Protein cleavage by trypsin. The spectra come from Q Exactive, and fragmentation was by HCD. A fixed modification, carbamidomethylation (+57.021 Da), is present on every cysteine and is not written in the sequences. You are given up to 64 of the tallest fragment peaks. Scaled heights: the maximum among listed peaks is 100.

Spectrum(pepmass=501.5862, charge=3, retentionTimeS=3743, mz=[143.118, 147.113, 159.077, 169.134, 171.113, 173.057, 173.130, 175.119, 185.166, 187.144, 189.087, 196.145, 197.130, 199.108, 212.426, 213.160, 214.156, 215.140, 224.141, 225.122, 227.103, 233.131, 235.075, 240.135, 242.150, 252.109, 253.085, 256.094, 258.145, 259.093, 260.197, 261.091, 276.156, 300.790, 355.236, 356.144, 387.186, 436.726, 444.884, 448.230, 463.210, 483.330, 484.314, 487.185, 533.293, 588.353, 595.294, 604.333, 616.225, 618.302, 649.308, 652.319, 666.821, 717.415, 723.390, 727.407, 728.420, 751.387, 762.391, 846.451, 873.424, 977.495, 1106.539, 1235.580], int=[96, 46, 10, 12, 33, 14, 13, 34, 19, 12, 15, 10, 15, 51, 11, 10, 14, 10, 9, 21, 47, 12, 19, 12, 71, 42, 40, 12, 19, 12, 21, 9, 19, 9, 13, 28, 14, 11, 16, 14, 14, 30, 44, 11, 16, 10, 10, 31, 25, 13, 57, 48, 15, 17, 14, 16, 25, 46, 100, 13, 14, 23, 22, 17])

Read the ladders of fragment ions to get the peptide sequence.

Precursor: m/z 501.5862; charge: 3+; neutral mass: 1501.737 Da.

Stepping through the y ions from the C-terminus, beginning from water plus a proton (19.018):
y1 147.113: +128.095 = K
y2 276.156: +129.043 = E
y4 533.293: +257.137 = a gap that fits E + K, or R + T (order open)
y5 604.333: +71.040 = A
y6 717.415: +113.082 = L/I
y7 846.451: +129.036 = E
y8 977.495: +131.044 = M
y9 1106.539: +129.044 = E
y10 1235.580: +129.041 = E
How far from the last y ion to MH+? 267.16 = a stretch that the mass alone does not identify

Sequence with mass gaps: [267.16 Da]EEMELA[257.137 Da]EK. Each L may be isoleucine.

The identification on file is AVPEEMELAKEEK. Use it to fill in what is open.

267.16 = AVP (calculated 267.158)
257.137 = KE (calculated 257.138)
Peptide mass: 1501.733 Da (calculated).

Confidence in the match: 99%
Ions assigned:
147.11,y1
276.16,y2
533.29,y4
604.33,y5
717.42,y6
846.45,y7
977.50,y8
1106.54,y9
1235.58,y10
666.82,y11++
444.88,y11+++
171.11,b2
258.15,y2-H2O
387.19,y3-H2O
143.12,a2
356.14,int PEE
487.19,int PEEM
616.23,int PEEME